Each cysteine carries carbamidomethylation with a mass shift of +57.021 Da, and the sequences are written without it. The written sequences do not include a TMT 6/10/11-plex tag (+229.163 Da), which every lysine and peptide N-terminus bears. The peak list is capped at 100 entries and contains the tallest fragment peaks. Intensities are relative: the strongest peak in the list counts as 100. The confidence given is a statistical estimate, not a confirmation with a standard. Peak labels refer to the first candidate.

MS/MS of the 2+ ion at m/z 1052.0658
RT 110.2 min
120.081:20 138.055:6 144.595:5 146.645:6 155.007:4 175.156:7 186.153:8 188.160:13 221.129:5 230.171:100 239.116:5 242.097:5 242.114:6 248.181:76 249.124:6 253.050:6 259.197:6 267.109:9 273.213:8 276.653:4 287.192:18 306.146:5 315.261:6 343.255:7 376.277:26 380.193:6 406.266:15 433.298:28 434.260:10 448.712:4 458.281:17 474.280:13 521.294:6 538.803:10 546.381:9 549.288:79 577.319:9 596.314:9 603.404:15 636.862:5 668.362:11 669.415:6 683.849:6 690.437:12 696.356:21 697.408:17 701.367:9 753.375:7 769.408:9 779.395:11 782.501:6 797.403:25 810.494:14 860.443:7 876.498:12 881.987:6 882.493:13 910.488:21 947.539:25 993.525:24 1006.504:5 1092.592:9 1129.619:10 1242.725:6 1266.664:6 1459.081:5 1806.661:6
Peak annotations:
y1 +K 376.28
y2 +G 433.30
y3 +L 546.38
y4 +G 603.40
y5 +S 690.44
y7 +GE 876.50
y8 +A 947.54
b1 +G 287.19
b2 +F 434.26
b3 +D 549.29
b4 +F 696.36
b5 +T 797.40
b6 +L 910.49
y11-64 1242.73
y13-17^2 769.41
b5-18 779.40
b7-64 993.53
b8-64 1092.59
a1 259.20
a2 406.27
a3 521.29
a4 668.36
a6 882.49
int(FT-28) 221.13
int(FT) 249.12
Imm-F 120.08
tag ion 230.17
Peptide matches:
  GFDFTLM[Oxidation]VAGESGLGK (very high)
Modifications: oxidation on M7; Elemental formula: C89[13C]8H153N19[15N]2O28S; Precursor error: +2.2 ppm; Explained intensity: 60%; Bonds covered: 13 of 15; Neutral mass: 2102.117 Da; Stretches of unproven order: M7-V8, G10-E11

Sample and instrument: The sample originates from Mus musculus. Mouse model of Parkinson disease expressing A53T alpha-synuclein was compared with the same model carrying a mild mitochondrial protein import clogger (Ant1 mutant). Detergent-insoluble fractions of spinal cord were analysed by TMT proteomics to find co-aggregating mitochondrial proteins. Recorded for this sample: material: spinal cord, Triton X-100 insoluble fraction; extract: 0.5% Triton X-100 insoluble fraction. Proteins were subjected to digestion with trypsin. Which instrument? Orbitrap Fusion Lumos.